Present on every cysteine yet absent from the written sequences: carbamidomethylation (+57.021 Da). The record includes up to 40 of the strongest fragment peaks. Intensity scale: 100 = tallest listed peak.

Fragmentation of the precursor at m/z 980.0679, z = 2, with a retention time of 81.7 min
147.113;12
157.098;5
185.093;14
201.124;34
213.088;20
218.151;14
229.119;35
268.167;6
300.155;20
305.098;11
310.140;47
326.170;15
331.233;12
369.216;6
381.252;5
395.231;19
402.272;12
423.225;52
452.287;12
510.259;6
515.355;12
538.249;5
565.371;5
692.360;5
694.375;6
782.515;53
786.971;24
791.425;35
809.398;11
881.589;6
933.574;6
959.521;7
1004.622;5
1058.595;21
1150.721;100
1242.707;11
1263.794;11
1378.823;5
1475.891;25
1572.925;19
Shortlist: {"DLASPPDLPTAVPAVLALAK": "confident, 99%"}
PTMs: none
Molecular formula: C90H151N21O27
Monoisotopic mass: 1958.1088 Da
Mass error: +6.3 ppm
Backbone bonds with an ion: 14 of 19
Precursor neutral mass: 1958.121 Da
Labelled peaks: 1150.721 = y12, 782.515 = y8, 423.225 = int(PPDL), 310.140 = int(PPD), 229.119 = b2, 201.124 = a2, 1475.891 = y15, 786.971 = y16^2+, 300.155 = b3, 213.088 = int(PD), 1572.925 = y16, 326.170 = int(PDL), 218.151 = y2, 185.093 = int(SP), 452.287 = int(PAVLA), 402.272 = y4, 331.233 = y3, 147.113 = y1, 515.355 = y5, 1263.794 = y13, 809.398 = b8, 268.167 = int(AVP), 369.216 = int(LASP), 881.589 = y9, 157.098 = int(SP-CO), 565.371 = int(PAVLAL), 1378.823 = y14, 381.252 = int(PAVL)

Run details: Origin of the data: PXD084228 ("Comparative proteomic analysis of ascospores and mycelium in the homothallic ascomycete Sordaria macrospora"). Sample organism: Sordaria macrospora. Peptides were generated by digestion with trypsin. Tandem mass spectra were obtained on Q Exactive HF by means of HCD fragmentation.